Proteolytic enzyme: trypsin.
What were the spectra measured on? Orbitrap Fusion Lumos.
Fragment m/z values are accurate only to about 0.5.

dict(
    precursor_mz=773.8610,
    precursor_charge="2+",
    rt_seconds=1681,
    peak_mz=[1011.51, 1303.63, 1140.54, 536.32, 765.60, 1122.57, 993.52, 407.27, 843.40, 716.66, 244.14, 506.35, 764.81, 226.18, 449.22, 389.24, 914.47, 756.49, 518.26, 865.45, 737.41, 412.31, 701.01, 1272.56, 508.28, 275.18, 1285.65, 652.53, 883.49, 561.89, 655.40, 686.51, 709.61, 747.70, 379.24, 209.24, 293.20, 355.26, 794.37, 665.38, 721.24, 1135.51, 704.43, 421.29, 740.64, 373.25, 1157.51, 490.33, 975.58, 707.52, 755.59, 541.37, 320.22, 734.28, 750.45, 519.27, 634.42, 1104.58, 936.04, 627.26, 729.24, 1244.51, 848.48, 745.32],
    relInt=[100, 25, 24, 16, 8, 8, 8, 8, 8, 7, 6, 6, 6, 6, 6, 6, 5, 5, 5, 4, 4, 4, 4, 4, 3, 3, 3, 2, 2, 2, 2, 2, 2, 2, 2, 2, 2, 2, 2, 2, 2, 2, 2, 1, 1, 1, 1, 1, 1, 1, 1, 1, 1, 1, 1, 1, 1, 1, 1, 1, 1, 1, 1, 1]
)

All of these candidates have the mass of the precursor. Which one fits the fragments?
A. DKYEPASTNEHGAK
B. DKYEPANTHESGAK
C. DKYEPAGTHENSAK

Choice A, DKYEPASTNEHGAK. b and y ions with a match: 21 for A, 17 for B and 14 for C.

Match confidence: 0.99
Ion assignments: 275.18 -> y(3), 412.31 -> y(4), 655.40 -> y(6), 756.49 -> y(7), 843.40 -> y(8), 914.47 -> y(9), 1011.51 -> y(10), 506.35 -> y(10)++, 1140.54 -> y(11), 1303.63 -> y(12), 652.53 -> y(12)++, 716.66 -> y(13)++, 244.14 -> b(2), 407.27 -> b(3), 536.32 -> b(4), 1272.56 -> b(11), 701.01 -> b(13)++, 993.52 -> y(10)-H2O, 1122.57 -> y(11)-H2O, 561.89 -> y(11)-H2O++, 1285.65 -> y(12)-H2O, 226.18 -> b(2)-H2O, 389.24 -> b(3)-H2O, 518.26 -> b(4)-H2O, 508.28 -> a(4), 764.81 -> parent-H2O++, 765.60 -> parent-NH3++